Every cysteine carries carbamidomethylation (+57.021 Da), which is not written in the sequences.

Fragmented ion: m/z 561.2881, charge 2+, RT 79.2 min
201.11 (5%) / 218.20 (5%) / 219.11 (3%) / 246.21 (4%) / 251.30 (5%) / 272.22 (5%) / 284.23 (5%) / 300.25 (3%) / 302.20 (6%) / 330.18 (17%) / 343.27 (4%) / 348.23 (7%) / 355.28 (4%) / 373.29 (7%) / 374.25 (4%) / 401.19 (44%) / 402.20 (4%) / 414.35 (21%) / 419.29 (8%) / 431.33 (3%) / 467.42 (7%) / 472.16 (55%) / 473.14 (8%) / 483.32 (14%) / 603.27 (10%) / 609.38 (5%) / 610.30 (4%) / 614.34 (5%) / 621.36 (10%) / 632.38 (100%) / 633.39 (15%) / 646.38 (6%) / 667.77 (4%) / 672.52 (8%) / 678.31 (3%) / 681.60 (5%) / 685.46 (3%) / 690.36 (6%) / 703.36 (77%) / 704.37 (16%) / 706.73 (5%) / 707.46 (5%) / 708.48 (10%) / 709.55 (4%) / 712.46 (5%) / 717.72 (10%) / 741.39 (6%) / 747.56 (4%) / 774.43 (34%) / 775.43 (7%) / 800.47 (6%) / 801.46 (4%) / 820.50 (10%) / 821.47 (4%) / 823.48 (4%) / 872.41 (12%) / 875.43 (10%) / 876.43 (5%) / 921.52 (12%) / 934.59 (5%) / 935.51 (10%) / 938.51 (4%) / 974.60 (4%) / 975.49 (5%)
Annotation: b2 (201.11) | y2 (218.20) | y3-17 (300.25) | b3-18 (330.18) | b3 (348.23) | b4-18 (401.19) | b4-18 13C (402.20) | y4 (414.35) | b4 (419.29) | y5-18 (483.32) | b6-18 (603.27) | y6-18 (614.34) | b6 (621.36) | y6 (632.38) | y6 13C (633.39) | y7-18 (685.46) | b7-18 (690.36) | y7 (703.36) | y7 13C (704.37) | b7 (708.48) | b7 13C (709.55) | y8 (774.43) | y8 13C (775.43) | y9 (921.52) | y10-18 (974.60) | b10 (975.49)
Shortlist:
- EAFAAMSPVAK, probability 0.99
Modifications: none | Monoisotopic mass: 1120.5587 Da | Matched intensity: 63% | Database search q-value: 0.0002 | Source protein: Uncharacterized protein (B9G79_14280, A0A1Z3NB49) | Organism: Bdellovibrio bacteriovorus | Residues whose order the peaks leave open: E1-A2, P8-V9

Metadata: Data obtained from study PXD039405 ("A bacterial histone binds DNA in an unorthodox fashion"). Experimental condition: organism: Bdellovibrio bacteriovorus; material: cells; extract: sucrose gradient top fraction (soluble cytosolic proteins); method: LTQ Orbitrap Velos, CID, 120 min stepped gradient. Protein digestion was performed with trypsin. The data were collected using CID fragmentation. The fragment scans are low resolution (about ±0.5 m/z).